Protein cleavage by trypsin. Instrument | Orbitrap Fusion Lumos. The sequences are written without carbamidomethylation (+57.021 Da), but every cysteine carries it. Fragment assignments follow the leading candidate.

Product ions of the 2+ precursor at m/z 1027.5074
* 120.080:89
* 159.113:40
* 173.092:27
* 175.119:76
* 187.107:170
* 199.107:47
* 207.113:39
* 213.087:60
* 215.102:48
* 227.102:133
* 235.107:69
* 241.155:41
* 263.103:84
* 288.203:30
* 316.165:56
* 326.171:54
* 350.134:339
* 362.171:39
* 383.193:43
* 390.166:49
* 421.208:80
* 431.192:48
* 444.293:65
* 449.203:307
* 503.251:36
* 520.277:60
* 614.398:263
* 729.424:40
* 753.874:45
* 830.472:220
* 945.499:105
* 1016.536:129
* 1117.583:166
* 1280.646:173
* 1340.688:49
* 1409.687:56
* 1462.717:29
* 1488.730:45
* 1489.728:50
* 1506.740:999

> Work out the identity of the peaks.
- y1, 175.119
- y2, 288.203
- y4, 444.293
- y6, 614.398
- y7, 729.424
- y8, 830.472
- y9, 945.499
- y10, 1016.536
- y11, 1117.583
- y12, 1280.646
- y13, 1409.687
- y14, 1506.740
- y14++, 753.874
- b2, 187.107
- b4, 449.203
- y14-H2O, 1488.730
- y14-NH3, 1489.728
- b3-H2O, 316.165
- b4-H2O, 431.192
- a2, 159.113
- a4, 421.208
- int. TA, 173.092
- int. PE-CO, 199.107
- int. SF-CO, 207.113
- int. DV, 215.102
- int. PE, 227.102
- int. SF, 235.107
- int. FD, 263.103
- int. VPE, 326.171
- int. SFD, 350.134
- int. FDV, 362.171
- int. PEY, 390.166
- Imm-F, 120.080

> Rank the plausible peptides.
1. VSFDVPEYTADTDAVGVLR [99%]

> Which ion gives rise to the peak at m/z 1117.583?
The peak at m/z 1117.583 is assigned to y11, which represents the last 11 residues (TADTDAVGVLR), charge 1+.

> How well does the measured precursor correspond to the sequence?
Calc. m/z 1027.5075, error -0.1 ppm.